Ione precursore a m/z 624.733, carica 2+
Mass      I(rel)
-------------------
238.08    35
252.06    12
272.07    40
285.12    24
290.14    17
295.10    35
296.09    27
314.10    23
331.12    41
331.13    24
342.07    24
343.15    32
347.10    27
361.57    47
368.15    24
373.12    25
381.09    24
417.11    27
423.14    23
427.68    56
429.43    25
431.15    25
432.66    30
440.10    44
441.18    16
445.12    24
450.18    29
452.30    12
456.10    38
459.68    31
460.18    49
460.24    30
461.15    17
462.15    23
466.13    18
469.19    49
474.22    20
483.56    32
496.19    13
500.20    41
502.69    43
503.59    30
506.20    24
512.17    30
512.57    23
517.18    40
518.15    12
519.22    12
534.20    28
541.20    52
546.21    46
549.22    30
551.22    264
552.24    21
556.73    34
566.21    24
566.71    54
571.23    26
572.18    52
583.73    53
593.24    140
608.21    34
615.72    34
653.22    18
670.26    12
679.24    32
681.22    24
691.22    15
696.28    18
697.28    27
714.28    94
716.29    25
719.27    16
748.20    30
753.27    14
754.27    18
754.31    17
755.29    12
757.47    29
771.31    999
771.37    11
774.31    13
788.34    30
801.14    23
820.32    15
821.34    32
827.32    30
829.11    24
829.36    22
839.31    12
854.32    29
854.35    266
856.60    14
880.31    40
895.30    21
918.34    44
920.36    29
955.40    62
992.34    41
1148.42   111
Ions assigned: y2 +DR at 290.14; y3 +C(cam) at 450.18; y4 +T at 551.22; y5 +Y at 714.28; y6 +G at 771.31; y7 +M(ox) at 918.34; y7 2+ at 459.68; b3 +DNT at 331.12; y4-NH3 at 534.20; y5-H2O at 696.28; y6-NH3 at 754.27; y7-CH4SO at 854.35; b3-NH3 at 314.10; b5-NH3 at 518.15; b6-NH3 at 681.22; p-H2O 2+ at 615.72
Interpretation: DNTM(ox)GYTC(cam)DR
Certainty: 99%
Modifications: oxidation on M4 and carbamidomethylation on C8; Intensity explained: 43%; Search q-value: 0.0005; Neutral mass: 1247.451 Da

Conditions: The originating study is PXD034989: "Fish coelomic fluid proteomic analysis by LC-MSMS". enzyme=trypsin. Spectra were acquired on timsTOF Pro.